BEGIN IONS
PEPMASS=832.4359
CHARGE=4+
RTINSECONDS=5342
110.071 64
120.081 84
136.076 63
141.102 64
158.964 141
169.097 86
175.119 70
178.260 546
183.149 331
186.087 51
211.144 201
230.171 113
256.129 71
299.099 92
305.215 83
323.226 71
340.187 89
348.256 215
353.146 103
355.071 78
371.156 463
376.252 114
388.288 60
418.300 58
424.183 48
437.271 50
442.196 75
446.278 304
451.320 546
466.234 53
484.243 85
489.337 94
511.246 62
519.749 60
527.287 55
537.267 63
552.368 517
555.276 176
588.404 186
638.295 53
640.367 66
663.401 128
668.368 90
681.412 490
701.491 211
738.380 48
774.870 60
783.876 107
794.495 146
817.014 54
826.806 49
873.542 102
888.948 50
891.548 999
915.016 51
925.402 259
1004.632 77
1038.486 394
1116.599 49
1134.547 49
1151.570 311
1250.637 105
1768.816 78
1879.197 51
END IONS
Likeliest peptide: NADLHSGTELIVDNSMAPASDLALPLETK[TMTpro], high, 99%
Modifications: a TMTpro tag on K29
Elemental formula: C137[13C]7H237N35[15N]2O50S
Mass error: +3.3 ppm
Backbone bonds with an ion: 14 of 28
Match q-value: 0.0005
Protein match: Microtubule-associated protein 4 (Map4, P27546)
Observed mass: 3325.714 Da
Order not fixed by the main ion series: N1-A2, D3-S6, G7-E9, D13-S15, M16-A17, P18-A23
Ion assignments:
  110.071 immonium H
  141.102 int(AP-CO)
  169.097 int(AP)
  183.149 int(LP-CO)
  186.087 b(2)
  211.144 int(LP)
  256.129 int(PAS)
  305.215 whole tag
  340.187 int(PLE)
  371.156 int(PASD)
  437.271 y(5)-H2O^2+
  446.278 y(5)^2+
  451.320 y(1)
  484.243 int(PASDL)
  519.749 b(10)^2+
  552.368 y(2)
  555.276 int(PASDLA)
  638.295 b(6)
  663.401 y(3)-H2O
  681.412 y(3)
  774.870 b(15)-H2O^2+
  783.876 b(15)^2+
  794.495 y(4)
  873.542 y(5)-H2O
  891.548 y(5)
  925.402 b(9)
  1004.632 y(6)
  1038.486 b(10)
  1134.547 b(11)-NH3
  1151.570 b(11)
  1250.637 b(12)
  1768.816 b(17)

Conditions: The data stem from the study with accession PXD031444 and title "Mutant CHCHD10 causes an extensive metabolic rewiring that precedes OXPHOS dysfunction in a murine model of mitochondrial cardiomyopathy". Taxon: Mus musculus. Experimental condition: material: heart. The protein sample was treated with trypsin for digestion. The mass spectrometer used was Orbitrap Fusion Lumos, with HCD as the fragmentation method.